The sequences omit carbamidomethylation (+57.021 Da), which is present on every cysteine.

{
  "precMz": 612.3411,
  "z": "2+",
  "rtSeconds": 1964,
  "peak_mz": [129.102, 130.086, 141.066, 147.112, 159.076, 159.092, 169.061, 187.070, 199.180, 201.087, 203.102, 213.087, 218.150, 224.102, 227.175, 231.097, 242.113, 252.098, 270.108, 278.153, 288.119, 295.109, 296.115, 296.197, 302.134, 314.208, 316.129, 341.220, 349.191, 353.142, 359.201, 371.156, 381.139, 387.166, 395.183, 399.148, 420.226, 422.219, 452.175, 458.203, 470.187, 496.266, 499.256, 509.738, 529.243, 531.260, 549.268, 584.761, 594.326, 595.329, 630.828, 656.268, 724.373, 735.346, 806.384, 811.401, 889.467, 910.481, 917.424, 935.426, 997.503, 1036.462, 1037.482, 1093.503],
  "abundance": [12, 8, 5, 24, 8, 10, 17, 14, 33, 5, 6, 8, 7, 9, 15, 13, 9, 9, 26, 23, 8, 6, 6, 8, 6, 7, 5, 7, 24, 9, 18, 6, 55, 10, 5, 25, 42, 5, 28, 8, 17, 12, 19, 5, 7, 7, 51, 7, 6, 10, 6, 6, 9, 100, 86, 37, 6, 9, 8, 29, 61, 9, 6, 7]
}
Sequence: LISVSEVHPSR
Match confidence: 99%
Precursor error: +0.5 ppm
Share of listed intensity explained: 22%
Backbone bonds with an ion: 7 of 10
Species: Homo sapiens
Measured neutral mass: 1222.668 Da
Peptide ends: one end was not made by the enzyme
Residues whose order the peaks leave open: P9-R11
Fragment matches: 997.503 (y9) | 811.401 (y7) | 199.180 (a2) | 499.256 (y9^2) | 359.201 (y3) | 227.175 (b2) | 496.266 (y4) | 595.329 (y5) | 910.481 (y8) | 724.373 (y6) | 296.197 (b3-H2O) | 314.208 (b3)

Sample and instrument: The sample was obtained from Homo sapiens. Conditions of this sample: material: colon biopsy tissue; clinical group: severe ulcerative colitis; treatment: none (no infliximab history). Digestion enzyme: trypsin. MS instrument: Orbitrap Exploris 480 | fragmentation: HCD.